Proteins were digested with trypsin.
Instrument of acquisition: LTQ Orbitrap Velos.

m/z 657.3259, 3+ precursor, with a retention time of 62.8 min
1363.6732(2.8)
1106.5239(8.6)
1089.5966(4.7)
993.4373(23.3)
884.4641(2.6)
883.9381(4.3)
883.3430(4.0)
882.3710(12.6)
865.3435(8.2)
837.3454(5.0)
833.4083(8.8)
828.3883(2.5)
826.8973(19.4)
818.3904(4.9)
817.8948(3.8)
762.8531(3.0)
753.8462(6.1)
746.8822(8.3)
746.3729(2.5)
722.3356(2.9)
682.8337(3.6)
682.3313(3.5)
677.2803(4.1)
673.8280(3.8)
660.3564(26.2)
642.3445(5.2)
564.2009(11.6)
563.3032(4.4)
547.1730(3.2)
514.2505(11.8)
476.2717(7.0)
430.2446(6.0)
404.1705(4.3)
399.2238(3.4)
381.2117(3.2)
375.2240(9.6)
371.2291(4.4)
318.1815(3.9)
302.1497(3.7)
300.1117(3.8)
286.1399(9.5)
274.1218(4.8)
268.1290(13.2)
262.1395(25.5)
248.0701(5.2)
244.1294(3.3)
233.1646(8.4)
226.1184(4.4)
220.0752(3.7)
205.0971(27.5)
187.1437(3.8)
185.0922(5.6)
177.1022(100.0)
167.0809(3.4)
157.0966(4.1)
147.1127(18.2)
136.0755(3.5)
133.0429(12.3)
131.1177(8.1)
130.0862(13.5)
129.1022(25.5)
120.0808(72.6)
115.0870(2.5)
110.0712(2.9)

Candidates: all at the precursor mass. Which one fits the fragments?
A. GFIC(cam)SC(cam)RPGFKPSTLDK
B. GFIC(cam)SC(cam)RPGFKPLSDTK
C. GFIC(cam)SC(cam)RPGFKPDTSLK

Option A, GFIC(cam)SC(cam)RPGFKPSTLDK.

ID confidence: confident
Interpreted peaks: [(147.1127, "y1 +K"), (262.1395, "y2 +D"), (375.2240, "y3 +L"), (476.2717, "y4 +T"), (563.3032, "y5 +S"), (660.3564, "y6 +P"), (1089.5966, "y10"), (746.8822, "y13 2+ +SC(cam)R"), (826.8973, "y14 2+ +C(cam)"), (205.0971, "b2 +GF"), (318.1815, "b3 +I"), (129.1022, "y1-H2O"), (130.0862, "y1-NH3"), (244.1294, "y2-H2O"), (642.3445, "y6-H2O"), (817.8948, "y14-H2O 2+"), (818.3904, "y14-NH3 2+"), (177.1022, "a2"), (157.0966, "int. PS-CO"), (167.0809, "int. PS-H2O"), (185.0922, "int. PS"), (220.0752, "int. C(cam)S-CO"), (248.0701, "int. C(cam)S"), (268.1290, "int. PST-H2O"), (274.1218, "int. IC(cam)"), (286.1399, "int. PST"), (302.1497, "int. PGF"), (399.2238, "int. PSTL"), (404.1705, "int. SC(cam)R"), (430.2446, "int. PGFK"), (514.2505, "int. PSTLD"), (564.2009, "int. C(cam)SC(cam)R"), (120.0808, "immonium F"), (133.0429, "immonium C(cam)")]